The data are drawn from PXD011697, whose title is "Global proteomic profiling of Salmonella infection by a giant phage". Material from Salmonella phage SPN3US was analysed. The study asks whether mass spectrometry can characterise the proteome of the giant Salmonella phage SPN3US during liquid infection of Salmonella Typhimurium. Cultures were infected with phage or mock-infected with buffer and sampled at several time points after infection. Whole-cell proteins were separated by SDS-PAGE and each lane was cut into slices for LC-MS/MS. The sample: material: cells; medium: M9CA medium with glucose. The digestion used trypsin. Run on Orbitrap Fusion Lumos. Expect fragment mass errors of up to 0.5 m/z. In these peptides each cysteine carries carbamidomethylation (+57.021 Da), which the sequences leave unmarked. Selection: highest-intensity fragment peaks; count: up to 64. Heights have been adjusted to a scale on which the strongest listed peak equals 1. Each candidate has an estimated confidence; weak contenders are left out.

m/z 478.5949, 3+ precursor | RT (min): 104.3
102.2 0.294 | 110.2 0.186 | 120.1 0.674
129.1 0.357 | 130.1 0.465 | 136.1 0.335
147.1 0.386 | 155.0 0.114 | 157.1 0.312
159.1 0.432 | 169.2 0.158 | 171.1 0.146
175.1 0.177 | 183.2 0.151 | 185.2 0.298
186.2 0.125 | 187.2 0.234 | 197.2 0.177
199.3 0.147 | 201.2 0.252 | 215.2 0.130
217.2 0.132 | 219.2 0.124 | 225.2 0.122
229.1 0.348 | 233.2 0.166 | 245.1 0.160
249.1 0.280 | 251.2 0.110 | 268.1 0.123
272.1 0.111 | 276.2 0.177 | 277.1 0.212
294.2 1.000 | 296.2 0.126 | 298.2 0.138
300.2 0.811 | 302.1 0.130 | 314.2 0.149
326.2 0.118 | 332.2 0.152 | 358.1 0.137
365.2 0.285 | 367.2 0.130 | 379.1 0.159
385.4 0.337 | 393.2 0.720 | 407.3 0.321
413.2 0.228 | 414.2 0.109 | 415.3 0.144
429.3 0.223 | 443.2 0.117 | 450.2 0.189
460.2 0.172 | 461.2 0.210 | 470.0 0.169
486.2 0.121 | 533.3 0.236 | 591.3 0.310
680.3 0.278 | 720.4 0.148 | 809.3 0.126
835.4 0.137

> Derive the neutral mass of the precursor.
First m/z − 1.00728, then × 3: 1432.763 Da.

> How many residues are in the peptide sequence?
It has 12 residues.

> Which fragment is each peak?
147.1,y1
294.2,y2
407.3,y3
591.3,y5
296.2,y5(2+)
720.4,y6
835.4,y7
229.1,b2
300.2,b3
413.2,b4
358.1,b6(2+)
129.1,y1-H2O
130.1,y1-NH3
201.2,a2
120.1,Imm-F
159.1,Imm-W

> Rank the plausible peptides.
- IDAIWDELAIFK 99%

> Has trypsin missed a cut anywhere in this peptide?
The peptide contains none.

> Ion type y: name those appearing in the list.
y1, y2, y3, y5, y6 and y7.